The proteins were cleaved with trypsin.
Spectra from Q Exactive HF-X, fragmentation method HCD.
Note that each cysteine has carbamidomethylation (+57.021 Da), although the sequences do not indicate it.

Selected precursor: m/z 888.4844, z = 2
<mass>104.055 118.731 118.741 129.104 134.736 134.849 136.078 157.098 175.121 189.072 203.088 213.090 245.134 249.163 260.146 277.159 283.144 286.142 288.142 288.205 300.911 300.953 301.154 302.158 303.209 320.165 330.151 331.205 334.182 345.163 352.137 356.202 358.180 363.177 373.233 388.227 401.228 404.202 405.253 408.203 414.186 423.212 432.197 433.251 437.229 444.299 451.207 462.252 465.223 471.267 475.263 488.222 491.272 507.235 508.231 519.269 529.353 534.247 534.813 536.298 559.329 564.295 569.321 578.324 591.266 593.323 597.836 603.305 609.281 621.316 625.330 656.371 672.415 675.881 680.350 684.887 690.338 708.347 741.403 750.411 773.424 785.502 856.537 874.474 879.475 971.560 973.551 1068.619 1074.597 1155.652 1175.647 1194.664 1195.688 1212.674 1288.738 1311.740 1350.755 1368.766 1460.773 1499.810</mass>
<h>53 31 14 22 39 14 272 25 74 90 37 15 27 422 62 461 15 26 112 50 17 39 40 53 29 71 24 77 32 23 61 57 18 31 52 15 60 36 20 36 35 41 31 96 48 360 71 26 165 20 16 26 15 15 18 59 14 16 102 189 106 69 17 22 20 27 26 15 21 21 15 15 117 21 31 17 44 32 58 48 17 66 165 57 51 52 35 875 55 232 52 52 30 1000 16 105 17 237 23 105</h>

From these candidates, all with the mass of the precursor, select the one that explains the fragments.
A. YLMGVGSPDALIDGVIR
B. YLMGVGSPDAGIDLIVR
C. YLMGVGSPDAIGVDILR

The answer is A. Per candidate, the matched b and y ions number 25 for A, 21 for B and 23 for C.

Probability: 99%
Labelled peaks:
104.06: immonium M
129.10: int. GV-28
136.08: immonium Y
157.10: int. GV
175.12: y1
189.07: int. MG
213.09: int. PD
245.13: int. LM
249.16: a2
277.16: b2
286.14: int. IDG
288.14: int. MGV
288.21: y2
301.15: int. GVGS
302.16: int. LMG
345.16: int. MGVG
401.23: int. LMGV
408.20: b3
437.23: a4
444.30: y4
465.22: b4
534.81: y10(2+)
536.30: a5
559.33: y5
564.30: b5
569.32: y11-18(2+)
578.32: y11(2+)
593.32: a6
597.84: y12-18(2+)
603.31: b6-18
621.32: b6
625.33: int. PDALID
656.37: y13(2+)
672.42: y6
675.88: y14-18(2+)
680.35: a7
684.89: y14(2+)
690.34: b7-18
708.35: b7
741.40: y15-18(2+)
750.41: y15(2+)
785.50: y7
856.54: y8
879.48: prec-18(2+)
971.56: y9
1068.62: y10
1155.65: y11
1194.66: y12-18
1212.67: y12
1311.74: y13
1350.76: y14-18
1368.77: y14
1499.81: y15
Looks chimeric with: MALGDLTTVTEDLQIR, 2+, precursor 888.47. Ions: b2 203.09, b5 488.22, y4 529.35, y6 773.42, y7 874.47, y8 973.55, y9 1074.60, y10 1175.65, y13 1460.77